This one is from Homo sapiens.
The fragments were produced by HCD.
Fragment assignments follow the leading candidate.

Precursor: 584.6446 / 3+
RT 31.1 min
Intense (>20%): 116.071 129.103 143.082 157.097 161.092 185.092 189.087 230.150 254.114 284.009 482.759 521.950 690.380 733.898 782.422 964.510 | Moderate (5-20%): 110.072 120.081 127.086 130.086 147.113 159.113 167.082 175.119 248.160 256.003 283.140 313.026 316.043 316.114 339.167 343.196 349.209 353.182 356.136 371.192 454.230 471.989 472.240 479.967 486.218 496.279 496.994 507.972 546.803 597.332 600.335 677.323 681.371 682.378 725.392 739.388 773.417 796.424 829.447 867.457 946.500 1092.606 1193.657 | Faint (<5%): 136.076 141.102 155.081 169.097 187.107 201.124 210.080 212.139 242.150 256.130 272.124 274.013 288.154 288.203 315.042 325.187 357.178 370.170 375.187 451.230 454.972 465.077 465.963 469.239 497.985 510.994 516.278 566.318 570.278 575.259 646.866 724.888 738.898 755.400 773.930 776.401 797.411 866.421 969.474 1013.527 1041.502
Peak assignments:
116.071 → y2-NH3^2
120.081 → imm. F
129.103 → y1-H2O
130.086 → y1-NH3
141.102 → int. PA-CO
147.113 → y1
157.097 → int. PS-CO
159.113 → int. SV-CO
161.092 → a2
167.082 → int. PS-H2O
169.097 → int. PA
185.092 → int. PS
187.107 → int. SV
189.087 → b2
201.124 → int. VT
230.150 → y2-H2O
248.160 → y2
254.114 → int. PSS-H2O
272.124 → int. PSS
283.140 → int. PAN
288.154 → int. SVT
349.209 → y3
370.170 → int. PANS
371.192 → int. PSSV
375.187 → int. SSVT
469.239 → int. PANSV
472.240 → int. PSSVT
482.759 → y9^2
496.279 → y4
521.950 → y15^3
546.803 → y10^2
597.332 → y11^2
600.335 → int. PSSVTK
646.866 → y12^2
681.371 → y13-H2O^2
682.378 → y6
690.380 → y13^2
724.888 → y14-H2O^2
733.898 → y14^2
773.417 → y15-H2O^2
782.422 → y15^2
796.424 → y7
867.457 → y8
946.500 → y9-H2O
964.510 → y9
1092.606 → y10
1193.657 → y11
Leading candidate: STPSSVTKPANSVFTTK - 99%
Calculated mass: 1750.9101 Da; Intensity explained: 69%; Order taken from the database: S1-T2, S12-V13